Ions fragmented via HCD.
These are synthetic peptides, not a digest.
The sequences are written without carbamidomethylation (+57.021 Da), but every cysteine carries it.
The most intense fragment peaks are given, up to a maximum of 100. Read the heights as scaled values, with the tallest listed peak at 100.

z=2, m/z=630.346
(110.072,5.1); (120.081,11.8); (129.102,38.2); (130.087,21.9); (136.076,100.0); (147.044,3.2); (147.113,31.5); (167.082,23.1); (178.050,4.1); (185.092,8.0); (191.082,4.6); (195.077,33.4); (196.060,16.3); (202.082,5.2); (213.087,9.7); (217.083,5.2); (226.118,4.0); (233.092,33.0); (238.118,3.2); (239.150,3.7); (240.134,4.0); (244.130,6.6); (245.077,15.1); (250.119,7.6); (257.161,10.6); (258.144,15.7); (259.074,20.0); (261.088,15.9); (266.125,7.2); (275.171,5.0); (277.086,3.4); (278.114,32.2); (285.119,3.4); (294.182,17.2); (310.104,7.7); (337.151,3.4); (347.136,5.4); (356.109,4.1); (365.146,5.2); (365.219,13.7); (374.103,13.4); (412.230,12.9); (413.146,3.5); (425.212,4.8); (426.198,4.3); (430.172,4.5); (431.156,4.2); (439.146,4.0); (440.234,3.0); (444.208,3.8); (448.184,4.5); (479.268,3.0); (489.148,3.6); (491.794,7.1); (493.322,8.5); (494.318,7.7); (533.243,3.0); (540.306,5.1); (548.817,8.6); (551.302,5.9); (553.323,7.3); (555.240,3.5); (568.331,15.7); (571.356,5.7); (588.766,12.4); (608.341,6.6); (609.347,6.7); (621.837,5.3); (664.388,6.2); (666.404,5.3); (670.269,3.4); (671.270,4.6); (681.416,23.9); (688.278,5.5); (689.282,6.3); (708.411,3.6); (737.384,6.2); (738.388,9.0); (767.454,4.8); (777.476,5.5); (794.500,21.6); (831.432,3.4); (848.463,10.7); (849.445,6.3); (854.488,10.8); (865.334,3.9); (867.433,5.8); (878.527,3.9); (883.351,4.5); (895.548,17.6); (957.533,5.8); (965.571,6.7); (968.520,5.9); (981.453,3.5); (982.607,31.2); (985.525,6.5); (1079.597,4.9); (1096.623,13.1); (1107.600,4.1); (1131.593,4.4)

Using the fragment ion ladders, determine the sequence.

The precursor is at m/z 630.346, its charge is 2+, and its neutral mass is 1258.677 Da.

The y series is read from the C-terminus and starts from water plus a proton (19.018):
y1 147.113: +128.095 = K
y2 275.171: +128.058 = Q
y3 412.230: +137.059 = H
y4 568.331: +156.101 = R
y5 681.416: +113.085 = L/I
y6 794.500: +113.084 = L/I
y7 895.548: +101.048 = T
y9 1096.623: +201.075 = possibly N + S (order not shown)
Remainder from the last y ion to MH+: 163.06 = Y

We read the b series from the N-terminus, starting from a proton (1.007):
b2 278.114: +277.107 = possibly N + Y (order not shown)
b3 365.146: +87.032 = S
b? 848.463: +483.317 = an open gap
b? 985.525: +137.062 = H
MH+ minus water minus the last b ion: 256.15 = possibly K + Q (order not shown)

Across the two ladders, b 278.114 to the complement of y 1096.623: 114.05 = N

For the matched peptide, YNSTLLRHQK, the calculated mass is 1258.678 Da. Caveat: nothing in these steps tells L from I.

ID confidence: 99%
Ion assignments: immonium Y (136.076), y1-H2O (129.102), b2 (278.114), y1 (147.113), y5 (681.416), y1-NH3 (130.087), y6 (794.500), y7 (895.548), b2-NH3 (261.088), y2-NH3 (258.144), y4 (568.331), y9 (1096.623), y3 (412.230), b7 (848.463), y2-H2O (257.161), y9++ (548.817), a2 (250.119), internal HQ (266.125), y8++ (491.794), b8 (985.525), y5-NH3 (664.388), y4-NH3 (551.302), a8 (957.533), y6-NH3 (777.476), b3-H2O (347.136), prec-NH3++ (621.837), b3 (365.146), internal NS (202.082), immonium H (110.072), y9-NH3++ (540.306), y2 (275.171), y9-NH3 (1079.597), b4-H2O (448.184), y7-NH3 (878.527), b7-NH3 (831.432), a3 (337.151)